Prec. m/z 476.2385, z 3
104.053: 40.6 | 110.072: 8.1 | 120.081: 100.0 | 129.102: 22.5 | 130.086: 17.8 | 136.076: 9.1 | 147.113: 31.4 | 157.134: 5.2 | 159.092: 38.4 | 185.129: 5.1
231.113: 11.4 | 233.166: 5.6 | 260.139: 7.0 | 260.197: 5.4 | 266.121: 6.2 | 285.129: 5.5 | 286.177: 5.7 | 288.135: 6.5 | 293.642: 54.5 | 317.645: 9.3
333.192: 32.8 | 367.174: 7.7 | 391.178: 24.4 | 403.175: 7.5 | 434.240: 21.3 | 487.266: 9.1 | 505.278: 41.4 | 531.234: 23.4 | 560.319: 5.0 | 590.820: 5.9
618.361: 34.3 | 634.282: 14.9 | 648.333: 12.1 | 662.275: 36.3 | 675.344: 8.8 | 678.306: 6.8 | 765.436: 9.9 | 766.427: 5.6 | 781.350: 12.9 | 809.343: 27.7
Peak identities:
imm(M): 104.05
imm(F): 120.08
y1-H2O: 129.10
y1-NH3: 130.09
y1: 147.11
int LA-CO: 157.13
imm(W): 159.09
int LA: 185.13
int TW-CO: 260.14
b4 2+: 266.12
int LAT: 286.18
int TW: 288.14
y2: 333.19
b3: 403.18
y3: 434.24
y4-H2O: 487.27
y4: 505.28
b4: 531.23
y9 2+: 590.82
y5: 618.36
a5: 634.28
y10 2+: 648.33
b5: 662.28
y6: 765.44
a6: 781.35
b6: 809.34
Candidate peptides:
#1 MDRQMFLATWK 99%
Mods: none; Mass error: +2.8 ppm; Share of listed intensity explained: 78%; Bonds covered: 10 of 10; Taxon: Mus musculus; Measured neutral mass: 1425.694 Da

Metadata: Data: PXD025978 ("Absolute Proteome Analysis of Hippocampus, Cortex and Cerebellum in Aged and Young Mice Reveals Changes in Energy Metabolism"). This one is from Mus musculus. Sample conditions: strain: C57BL/10J; extract: SDS lysate, MED FASP LysC and trypsin digest. Proteolytic enzyme: trypsin. Instrument: Q Exactive HF (fragmentation by HCD).